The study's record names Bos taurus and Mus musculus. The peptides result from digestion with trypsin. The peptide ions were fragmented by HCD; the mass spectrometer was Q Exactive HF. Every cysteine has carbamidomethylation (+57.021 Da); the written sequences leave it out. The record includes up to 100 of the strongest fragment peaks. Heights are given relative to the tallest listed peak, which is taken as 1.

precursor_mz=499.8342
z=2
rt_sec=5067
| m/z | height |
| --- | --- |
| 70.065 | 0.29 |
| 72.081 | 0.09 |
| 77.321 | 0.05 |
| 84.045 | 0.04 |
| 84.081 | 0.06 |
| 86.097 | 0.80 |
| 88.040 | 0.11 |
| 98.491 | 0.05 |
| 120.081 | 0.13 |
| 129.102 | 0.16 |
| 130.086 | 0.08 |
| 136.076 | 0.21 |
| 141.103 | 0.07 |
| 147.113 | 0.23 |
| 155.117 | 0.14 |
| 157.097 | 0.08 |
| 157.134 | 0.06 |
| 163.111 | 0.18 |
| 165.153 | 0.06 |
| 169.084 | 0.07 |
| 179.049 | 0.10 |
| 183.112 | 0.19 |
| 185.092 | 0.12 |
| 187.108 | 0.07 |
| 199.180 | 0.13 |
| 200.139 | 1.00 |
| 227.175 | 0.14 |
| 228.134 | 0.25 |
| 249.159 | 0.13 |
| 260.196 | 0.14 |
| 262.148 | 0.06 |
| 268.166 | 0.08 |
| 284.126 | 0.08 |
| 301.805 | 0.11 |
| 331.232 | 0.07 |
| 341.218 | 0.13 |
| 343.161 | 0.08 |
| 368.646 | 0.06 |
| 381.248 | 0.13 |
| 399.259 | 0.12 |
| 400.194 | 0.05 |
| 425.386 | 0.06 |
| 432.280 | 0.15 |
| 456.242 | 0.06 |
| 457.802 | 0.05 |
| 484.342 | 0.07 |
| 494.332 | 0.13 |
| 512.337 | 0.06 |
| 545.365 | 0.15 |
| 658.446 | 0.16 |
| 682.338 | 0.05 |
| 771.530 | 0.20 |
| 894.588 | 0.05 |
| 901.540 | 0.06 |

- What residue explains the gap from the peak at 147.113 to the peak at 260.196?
  Gap 113.083: leucine or isoleucine (L/I), residue mass 113.084.

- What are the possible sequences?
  {"NLLILTAIK": "99%"}

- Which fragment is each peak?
  - 84.081: immonium K-17
- 86.097: immonium L/I
- 129.102: y1-18
- 130.086: y1-17
- 147.113: y1
- 199.180: internal-LL-28
- 200.139: a2
- 227.175: internal-LL
- 228.134: b2
- 260.196: y2
- 331.232: y3
- 341.218: b3
- 399.259: internal-ILTA
- 432.280: y4
- 545.365: y5
- 658.446: y6
- 771.530: y7

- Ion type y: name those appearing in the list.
  y1, y2, y3, y4, y5, y6 and y7.

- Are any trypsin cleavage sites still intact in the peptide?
  Zero.